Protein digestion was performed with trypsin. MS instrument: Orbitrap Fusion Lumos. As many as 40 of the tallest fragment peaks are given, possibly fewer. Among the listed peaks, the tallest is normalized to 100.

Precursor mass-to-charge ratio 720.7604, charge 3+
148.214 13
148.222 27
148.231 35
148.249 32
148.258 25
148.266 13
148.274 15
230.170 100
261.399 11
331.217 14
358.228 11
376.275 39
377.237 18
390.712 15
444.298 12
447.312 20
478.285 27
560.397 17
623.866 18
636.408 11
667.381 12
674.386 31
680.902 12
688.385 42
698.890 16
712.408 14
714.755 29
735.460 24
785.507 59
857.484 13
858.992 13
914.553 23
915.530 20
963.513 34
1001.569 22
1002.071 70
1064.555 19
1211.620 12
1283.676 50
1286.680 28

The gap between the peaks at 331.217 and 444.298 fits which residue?
The match is leucine or isoleucine (L/I): gap 113.081, residue mass 113.084.

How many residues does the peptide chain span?
13 residues.

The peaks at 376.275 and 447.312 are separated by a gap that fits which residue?
The spacing of 71.037 matches alanine (A), whose residue mass is 71.037.

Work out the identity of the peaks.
{"y(1)": 376.275, "y(2)": 447.312, "y(3)": 560.397, "y(5)": 785.507, "y(6)": 914.553, "y(7) 2+": 636.408, "y(9) 2+": 735.460, "y(11) 2+": 858.992, "y(12) 2+": 915.530, "b(1)": 331.217, "b(2)": 444.298, "b(7) 2+": 623.866, "b(8) 2+": 688.385, "b(11) 2+": 857.484, "precursor-H2O 3+": 714.755, "tag ion": 230.170}

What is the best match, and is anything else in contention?
(tmt)-TLSC(cam)PTK(tmt)EPQIAK(tmt) (99%)

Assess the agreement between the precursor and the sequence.
Calculated m/z 720.7604 implies an error of +0.1 ppm.

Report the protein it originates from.
Glycosyl transferase CAP10 domain-containing protein (POGLUT3, A0ABI7XIP8), residues 154 to 166.

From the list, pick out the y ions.
y1, y2, y3, y5, y6, y7, y9, y11 and y12.

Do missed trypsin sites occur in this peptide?
Yes; the enzyme missed 1, after K7.